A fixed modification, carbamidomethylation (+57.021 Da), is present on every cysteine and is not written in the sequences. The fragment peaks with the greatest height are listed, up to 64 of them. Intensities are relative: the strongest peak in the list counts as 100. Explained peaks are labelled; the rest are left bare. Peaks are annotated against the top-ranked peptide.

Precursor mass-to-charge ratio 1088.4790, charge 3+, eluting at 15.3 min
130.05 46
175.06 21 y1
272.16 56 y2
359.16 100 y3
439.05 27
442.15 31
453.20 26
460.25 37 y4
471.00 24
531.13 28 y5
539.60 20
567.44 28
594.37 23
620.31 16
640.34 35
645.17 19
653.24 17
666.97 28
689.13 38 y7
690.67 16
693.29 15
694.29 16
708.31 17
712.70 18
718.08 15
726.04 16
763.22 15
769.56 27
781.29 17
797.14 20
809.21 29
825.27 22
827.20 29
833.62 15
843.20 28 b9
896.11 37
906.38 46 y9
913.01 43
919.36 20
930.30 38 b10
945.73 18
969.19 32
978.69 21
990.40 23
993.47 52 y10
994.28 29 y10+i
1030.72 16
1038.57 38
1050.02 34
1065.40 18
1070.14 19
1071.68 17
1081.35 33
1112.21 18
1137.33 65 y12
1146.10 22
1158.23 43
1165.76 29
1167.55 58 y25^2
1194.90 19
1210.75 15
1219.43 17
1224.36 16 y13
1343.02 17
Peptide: VSTSNPGSLSPTNTSSSSSSSSSGSSGCSAATSPR
Reliability: 90%
Mods: only the fixed ones
Calculated monoisotopic mass: 3262.4128 Da
Measured neutral mass: 3262.415 Da
Order not shown by the fragments: V1-L9, P11-S22, G24-S25, G27-C28, S29-A30

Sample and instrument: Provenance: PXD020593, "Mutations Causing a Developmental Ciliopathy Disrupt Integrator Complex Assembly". The study covers Drosophila melanogaster and Homo sapiens. For digestion, trypsin was used. Data acquired on Orbitrap Fusion. Expect fragment mass errors of up to 0.5 m/z.